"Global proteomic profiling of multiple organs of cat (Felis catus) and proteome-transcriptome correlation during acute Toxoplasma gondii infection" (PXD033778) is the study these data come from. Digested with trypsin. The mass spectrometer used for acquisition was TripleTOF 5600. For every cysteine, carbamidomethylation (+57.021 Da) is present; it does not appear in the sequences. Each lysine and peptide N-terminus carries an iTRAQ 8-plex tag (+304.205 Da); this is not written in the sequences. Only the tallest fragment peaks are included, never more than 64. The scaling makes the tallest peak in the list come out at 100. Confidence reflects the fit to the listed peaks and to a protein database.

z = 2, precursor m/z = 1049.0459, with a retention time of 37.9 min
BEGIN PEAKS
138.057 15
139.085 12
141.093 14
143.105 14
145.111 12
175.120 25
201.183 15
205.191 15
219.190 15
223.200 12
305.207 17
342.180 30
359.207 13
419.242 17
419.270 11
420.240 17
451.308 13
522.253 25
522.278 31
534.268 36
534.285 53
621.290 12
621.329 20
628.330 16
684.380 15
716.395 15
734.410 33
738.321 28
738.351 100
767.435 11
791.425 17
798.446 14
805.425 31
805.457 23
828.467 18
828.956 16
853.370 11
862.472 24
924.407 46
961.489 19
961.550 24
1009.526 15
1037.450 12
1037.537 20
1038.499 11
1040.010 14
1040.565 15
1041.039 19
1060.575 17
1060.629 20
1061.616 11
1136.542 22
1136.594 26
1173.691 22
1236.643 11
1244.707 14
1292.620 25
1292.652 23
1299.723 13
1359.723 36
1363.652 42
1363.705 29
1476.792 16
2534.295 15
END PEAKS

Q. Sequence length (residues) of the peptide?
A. The peptide is 17 residues long.

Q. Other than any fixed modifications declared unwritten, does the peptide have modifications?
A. None to report.

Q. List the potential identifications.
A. {"NDSLAGVVIADSEYPSR": "almost certain"}

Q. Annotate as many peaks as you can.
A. 175.120 -> y1 | 342.180 -> y3-NH3 | 359.207 -> y3 | 522.278 -> y4 | 534.285 -> b2 | 621.329 -> b3 | 716.395 -> b4-H2O | 734.410 -> b4 | 738.351 -> y6 | 805.425 -> b5 | 853.370 -> y7 | 862.472 -> b6 | 924.407 -> y8 | 1060.575 -> b8 | 1136.542 -> y10 | 1173.691 -> b9 | 1244.707 -> b10 | 1292.652 -> y12 | 1359.723 -> b11 | 1363.705 -> y13 | 1476.792 -> y14

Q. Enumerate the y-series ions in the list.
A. y1, y3, y4, y6, y7, y8, y10, y12, y13 and y14.